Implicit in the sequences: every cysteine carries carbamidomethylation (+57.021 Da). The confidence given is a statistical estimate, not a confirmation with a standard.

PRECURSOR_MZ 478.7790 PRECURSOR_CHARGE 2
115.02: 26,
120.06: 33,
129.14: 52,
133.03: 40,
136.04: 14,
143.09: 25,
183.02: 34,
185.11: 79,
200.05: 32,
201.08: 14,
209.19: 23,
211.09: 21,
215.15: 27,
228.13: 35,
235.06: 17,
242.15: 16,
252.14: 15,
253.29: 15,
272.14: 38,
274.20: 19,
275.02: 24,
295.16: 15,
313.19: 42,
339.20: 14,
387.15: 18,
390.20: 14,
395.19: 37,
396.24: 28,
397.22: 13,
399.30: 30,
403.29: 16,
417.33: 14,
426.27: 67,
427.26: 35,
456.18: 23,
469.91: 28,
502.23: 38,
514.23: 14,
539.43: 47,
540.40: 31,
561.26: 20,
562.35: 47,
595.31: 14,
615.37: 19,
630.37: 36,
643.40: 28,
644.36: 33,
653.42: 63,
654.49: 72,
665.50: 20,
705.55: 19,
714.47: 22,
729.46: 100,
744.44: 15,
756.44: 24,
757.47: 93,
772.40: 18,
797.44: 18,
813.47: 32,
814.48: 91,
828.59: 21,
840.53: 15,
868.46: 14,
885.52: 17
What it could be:
#1 QALIQQQK 80%
#2 VQVQVVER 10%
Different peptides fit this precursor.
Peak labels, assuming the first: 757.47: y6, 426.27: b4, 129.14: y1-H2O, 313.19: b3, 644.36: y5, 200.05: b2, 469.91: parent-H2O²⁺, 275.02: y2, 828.59: y7, 403.29: y3, 295.16: b3-H2O, 514.23: y4-NH3

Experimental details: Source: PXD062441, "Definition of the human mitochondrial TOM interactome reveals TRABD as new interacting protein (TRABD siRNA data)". The sample originates from Homo sapiens. Sample conditions: strain: HEK293 Flp-In T-REx; material: whole cell lysate; medium: SILAC DMEM high glucose with 10% dialyzed FBS; time: 72 h after siRNA transfection; silac mix: TRABD siRNA versus non-targeting siRNA. Protease for the digest: trypsin. Acquisition: HCD on Orbitrap Ascend. The fragment scans are low resolution (about ±0.5 m/z).